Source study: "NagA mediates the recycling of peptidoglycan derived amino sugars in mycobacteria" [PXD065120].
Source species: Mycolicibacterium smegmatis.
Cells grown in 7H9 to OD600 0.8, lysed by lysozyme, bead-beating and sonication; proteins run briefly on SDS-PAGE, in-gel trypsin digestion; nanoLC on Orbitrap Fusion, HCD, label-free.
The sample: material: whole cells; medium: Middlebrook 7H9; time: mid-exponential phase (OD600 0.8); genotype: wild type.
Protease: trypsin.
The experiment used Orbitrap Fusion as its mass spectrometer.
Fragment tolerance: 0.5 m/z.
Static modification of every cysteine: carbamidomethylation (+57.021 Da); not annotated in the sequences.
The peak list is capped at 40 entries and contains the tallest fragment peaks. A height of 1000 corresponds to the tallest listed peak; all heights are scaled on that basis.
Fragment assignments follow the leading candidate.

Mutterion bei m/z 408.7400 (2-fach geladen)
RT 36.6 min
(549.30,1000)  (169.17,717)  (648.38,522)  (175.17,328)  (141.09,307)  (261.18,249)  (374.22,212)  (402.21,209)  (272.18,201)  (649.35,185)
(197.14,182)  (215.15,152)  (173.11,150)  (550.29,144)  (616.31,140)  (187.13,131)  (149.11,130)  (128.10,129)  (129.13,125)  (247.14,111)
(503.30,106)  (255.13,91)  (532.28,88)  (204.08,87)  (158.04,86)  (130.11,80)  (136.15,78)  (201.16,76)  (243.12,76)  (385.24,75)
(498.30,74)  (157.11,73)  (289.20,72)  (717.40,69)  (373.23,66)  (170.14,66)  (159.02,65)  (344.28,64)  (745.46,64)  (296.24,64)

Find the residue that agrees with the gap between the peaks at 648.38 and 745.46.
Observed 97.08, residue mass 97.05, matched to proline (P).

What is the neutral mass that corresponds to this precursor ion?
The expression (m/z − 1.00728) × 2 evaluates to 815.465 Da.

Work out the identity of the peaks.
175.17 y1 +R
289.20 y2 +N
402.21 y3 +L
549.30 y4 +F
648.38 y5 +V
745.46 y6 +P
373.23 y6++
169.17 b2 +AP
157.11 y1-H2O
158.04 y1-NH3
272.18 y2-NH3
385.24 y3-NH3
532.28 y4-NH3
141.09 a2
550.29 y4 isotope
649.35 y5 isotope

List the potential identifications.
APVFLNR
Certainty: 99%
Runners-up: -

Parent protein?
Hydrolase, carbon-nitrogen family (MSMEI_1088, I7FFC2), residues 23 to 29 (not unique: other genes encoding it, 1).

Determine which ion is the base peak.
The peak at m/z 549.30 is the ion y4, which here means the last 4 residues (FLNR), charge 1+.

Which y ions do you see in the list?
y1, y2, y3, y4, y5 and y6.

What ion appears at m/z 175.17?
m/z: 175.17 | Ion: y1 | Description: the last residue (R), charge 1+